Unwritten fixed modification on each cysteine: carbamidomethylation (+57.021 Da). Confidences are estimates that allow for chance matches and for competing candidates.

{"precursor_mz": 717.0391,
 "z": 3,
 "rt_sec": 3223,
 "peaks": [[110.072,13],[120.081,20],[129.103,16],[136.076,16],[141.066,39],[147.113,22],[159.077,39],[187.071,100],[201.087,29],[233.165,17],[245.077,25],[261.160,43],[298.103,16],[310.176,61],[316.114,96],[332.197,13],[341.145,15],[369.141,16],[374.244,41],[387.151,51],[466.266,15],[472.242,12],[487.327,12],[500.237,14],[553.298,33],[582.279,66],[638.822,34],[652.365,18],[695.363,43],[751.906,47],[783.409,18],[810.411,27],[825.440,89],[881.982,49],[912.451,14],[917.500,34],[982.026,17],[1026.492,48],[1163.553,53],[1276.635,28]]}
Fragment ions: 110.072 Imm-H; 120.081 Imm-F; 129.103 y1-H2O; 136.076 Imm-Y; 147.113 y1; 159.077 a2; 187.071 b2; 201.087 internal EA; 233.165 internal LF-CO; 245.077 internal DE; 261.160 internal LF; 298.103 b3-H2O; 310.176 y2; 316.114 b3; 332.197 internal ALF; 369.141 b4-H2O; 374.244 internal LFL; 387.151 b4; 466.266 y4; 472.242 a5; 487.327 internal LFLL; 500.237 b5; 553.298 y5; 582.279 y10^2; 638.822 y11^2; 652.365 y6; 695.363 y12^2; 751.906 y13^2; 783.409 y7; 825.440 y14^2; 881.982 y15^2; 912.451 y8; 917.500 y16^2; 982.026 y17^2; 1026.492 y9; 1163.553 y10; 1276.635 y11
Best candidate: ADEALFLLLHNEMVSGVYK
Estimated probability: 99%
Modified residues: none | Molecular formula: C98H153N23O29S | Error: +1.4 ppm | Explained intensity: 94% | Backbone bonds with an ion: 16 of 18 | Neutral mass: 2148.095 Da

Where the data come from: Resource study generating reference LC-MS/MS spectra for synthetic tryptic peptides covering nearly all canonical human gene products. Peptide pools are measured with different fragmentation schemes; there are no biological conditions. Sample details: run type: standard. Tandem mass spectra were obtained by HCD. Sample: chemically synthesised peptides.